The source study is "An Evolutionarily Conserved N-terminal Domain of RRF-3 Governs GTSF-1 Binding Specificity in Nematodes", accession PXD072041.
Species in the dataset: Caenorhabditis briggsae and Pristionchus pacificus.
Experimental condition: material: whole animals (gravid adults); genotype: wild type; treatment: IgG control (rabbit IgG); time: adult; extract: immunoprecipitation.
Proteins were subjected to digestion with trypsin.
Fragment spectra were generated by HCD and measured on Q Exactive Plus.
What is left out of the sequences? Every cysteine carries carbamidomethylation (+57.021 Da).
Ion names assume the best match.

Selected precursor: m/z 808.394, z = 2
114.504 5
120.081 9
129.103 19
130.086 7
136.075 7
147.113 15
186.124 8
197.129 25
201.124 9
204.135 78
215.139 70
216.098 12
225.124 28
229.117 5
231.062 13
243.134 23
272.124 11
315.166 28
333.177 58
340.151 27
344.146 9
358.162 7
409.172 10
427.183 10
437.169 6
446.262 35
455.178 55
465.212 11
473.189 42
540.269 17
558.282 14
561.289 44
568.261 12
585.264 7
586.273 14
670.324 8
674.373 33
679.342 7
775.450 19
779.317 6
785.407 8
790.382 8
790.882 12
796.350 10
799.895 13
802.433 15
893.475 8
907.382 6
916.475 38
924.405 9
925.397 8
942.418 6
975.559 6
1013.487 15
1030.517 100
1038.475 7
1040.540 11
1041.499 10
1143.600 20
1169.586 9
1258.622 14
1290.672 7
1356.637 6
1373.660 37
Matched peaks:
* 147.113 = y1
* 204.135 = y2
* 333.177 = y3
* 446.262 = y4
* 561.289 = y5
* 674.373 = y6
* 802.433 = y7
* 916.475 = y8
* 1030.517 = y9
* 1143.600 = y10
* 1258.622 = y11
* 1373.660 = y12
* 243.134 = b2
* 358.162 = b3
* 473.189 = b4
* 586.273 = b5
* 942.418 = b8
* 129.103 = y1-H2O
* 130.086 = y1-NH3
* 186.124 = y2-H2O
* 315.166 = y3-H2O
* 785.407 = y7-NH3
* 1013.487 = y9-NH3
* 1356.637 = y12-NH3
* 225.124 = b2-H2O
* 340.151 = b3-H2O
* 455.178 = b4-H2O
* 568.261 = b5-H2O
* 796.350 = b7-H2O
* 924.405 = b8-H2O
* 925.397 = b8-NH3
* 1038.475 = b9-NH3
* 215.139 = a2
* 201.124 = internal LD-CO
* 229.117 = internal LD
* 231.062 = internal DD
* 344.146 = internal LDD
ID: ELDDINNQLDIEGK
Probability correct: 99%
Mods: none
Molecular formula: C67H110N18O28
Monoisotopic mass: 1614.7737 Da
Bond coverage: 12 of 13
Protein match: Myo-1 (WBGene00117765, A0A2A6B5H4)
Position in protein: 1176-1189
Taxon: Pristionchus pacificus
Stretches of unproven order: E1-L2